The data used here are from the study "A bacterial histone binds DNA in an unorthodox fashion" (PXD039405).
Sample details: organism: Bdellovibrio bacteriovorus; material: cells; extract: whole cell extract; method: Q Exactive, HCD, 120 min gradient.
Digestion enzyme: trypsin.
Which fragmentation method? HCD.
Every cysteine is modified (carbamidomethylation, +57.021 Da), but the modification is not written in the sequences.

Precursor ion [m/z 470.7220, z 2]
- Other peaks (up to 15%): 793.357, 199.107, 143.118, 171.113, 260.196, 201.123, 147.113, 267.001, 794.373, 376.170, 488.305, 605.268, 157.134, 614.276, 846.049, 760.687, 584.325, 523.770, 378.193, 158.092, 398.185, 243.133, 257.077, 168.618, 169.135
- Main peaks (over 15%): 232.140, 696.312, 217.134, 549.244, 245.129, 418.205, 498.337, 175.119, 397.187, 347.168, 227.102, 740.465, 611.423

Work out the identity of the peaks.
y1 +R (175.12); y2 +G (232.14); y3 +N[Deamidated] (347.17); y4 +A (418.21); y5 +M (549.24); y6 +F (696.31); y7 +P (793.36); y7²⁺ (397.19); b2 +FP (245.13); y1-NH3 (158.09); a2 (217.13); int. PFM (376.17)

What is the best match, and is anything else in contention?
FPFMAN[Deamidated]GR - 99%

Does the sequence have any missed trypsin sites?
None were missed.

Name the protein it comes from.
Dihydrolipoyl dehydrogenase (B9G79_05640, A0A1Z3N6K9, Bdellovibrio bacteriovorus), residues 382 to 389; number of other genes with the same peptide: 3.

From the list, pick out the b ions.
b2.